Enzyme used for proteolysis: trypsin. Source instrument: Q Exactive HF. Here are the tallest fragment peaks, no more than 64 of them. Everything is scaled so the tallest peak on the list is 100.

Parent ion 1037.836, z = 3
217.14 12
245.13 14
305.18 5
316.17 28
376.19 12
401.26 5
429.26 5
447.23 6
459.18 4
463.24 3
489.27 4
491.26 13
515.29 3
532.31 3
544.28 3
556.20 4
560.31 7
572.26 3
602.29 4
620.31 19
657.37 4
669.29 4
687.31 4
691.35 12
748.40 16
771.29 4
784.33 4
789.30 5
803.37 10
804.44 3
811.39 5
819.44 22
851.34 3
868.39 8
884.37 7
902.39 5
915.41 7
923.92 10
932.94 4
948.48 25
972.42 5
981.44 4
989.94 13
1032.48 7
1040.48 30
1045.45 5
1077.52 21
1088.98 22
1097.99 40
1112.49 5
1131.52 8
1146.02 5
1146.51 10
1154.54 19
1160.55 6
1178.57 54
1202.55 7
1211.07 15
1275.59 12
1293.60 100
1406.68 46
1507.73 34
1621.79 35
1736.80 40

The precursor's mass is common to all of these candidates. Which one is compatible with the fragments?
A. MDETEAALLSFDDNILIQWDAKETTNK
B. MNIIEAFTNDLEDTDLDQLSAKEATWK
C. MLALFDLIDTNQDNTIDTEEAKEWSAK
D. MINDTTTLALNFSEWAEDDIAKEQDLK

C, namely MLALFDLIDTNQDNTIDTEEAKEWSAK.

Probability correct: 0.99
Annotation: 217.14 [a2+], 245.13 [b2+], 305.18 [y3+], 316.17 [b3+], 376.19 [int. LFD], 401.26 [a4+], 429.26 [b4+], 447.23 [int. ALFD], 459.18 [int. DTNQ], 489.27 [int. LFDL], 491.26 [y4+], 620.31 [y5+], 691.35 [b6+], 748.40 [y6+], 804.44 [b7+], 811.39 [y14++], 819.44 [y7+], 923.92 [y16-H2O++], 932.94 [y16++], 948.48 [y8+], 981.44 [y17-NH3++], 989.94 [y17++], 1040.48 [y18++], 1077.52 [y9+], 1088.98 [y19-H2O++], 1097.99 [y19++], 1146.02 [y20-NH3++], 1154.54 [y20++], 1178.57 [y10+], 1211.07 [y21++], 1275.59 [y11-H2O+], 1293.60 [y11+], 1406.68 [y12+], 1507.73 [y13+], 1621.79 [y14+], 1736.80 [y15+]